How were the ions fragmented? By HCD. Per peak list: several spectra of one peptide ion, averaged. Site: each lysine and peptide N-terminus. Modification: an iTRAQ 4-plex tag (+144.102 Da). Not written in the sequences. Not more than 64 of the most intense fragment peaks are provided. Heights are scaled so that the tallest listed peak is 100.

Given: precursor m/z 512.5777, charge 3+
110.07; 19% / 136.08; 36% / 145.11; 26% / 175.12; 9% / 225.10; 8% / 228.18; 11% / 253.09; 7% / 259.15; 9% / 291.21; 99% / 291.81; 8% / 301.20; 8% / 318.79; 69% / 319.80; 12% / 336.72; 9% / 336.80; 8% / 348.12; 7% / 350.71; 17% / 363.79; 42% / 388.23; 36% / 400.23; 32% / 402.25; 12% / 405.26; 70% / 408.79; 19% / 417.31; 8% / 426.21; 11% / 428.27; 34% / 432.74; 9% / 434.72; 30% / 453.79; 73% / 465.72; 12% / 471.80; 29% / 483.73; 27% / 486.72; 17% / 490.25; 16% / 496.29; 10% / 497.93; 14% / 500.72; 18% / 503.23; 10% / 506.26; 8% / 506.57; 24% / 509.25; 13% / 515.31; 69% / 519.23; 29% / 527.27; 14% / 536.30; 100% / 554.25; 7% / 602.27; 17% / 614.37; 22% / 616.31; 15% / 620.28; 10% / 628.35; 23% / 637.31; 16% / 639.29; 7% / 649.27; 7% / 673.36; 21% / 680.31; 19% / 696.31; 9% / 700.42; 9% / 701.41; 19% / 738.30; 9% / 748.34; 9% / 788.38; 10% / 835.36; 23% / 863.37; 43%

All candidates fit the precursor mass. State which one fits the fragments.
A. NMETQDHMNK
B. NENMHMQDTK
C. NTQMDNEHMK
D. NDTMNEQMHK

NMETQDHMNK, option A.

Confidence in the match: secure, 99%
Fragment annotation: 291.21 -> y1, 405.26 -> y2, 536.30 -> y3, 673.36 -> y4, 788.38 -> y5, 509.25 -> y7²⁺, 639.29 -> y9²⁺, 259.15 -> b1, 519.23 -> b3, 620.28 -> b4, 748.34 -> b5, 863.37 -> b6, 500.72 -> b7²⁺, 388.23 -> y2-NH3, 602.27 -> b4-H2O, 506.57 -> prec-H2O³⁺, 110.07 -> immonium H, 145.11 -> cleaved tag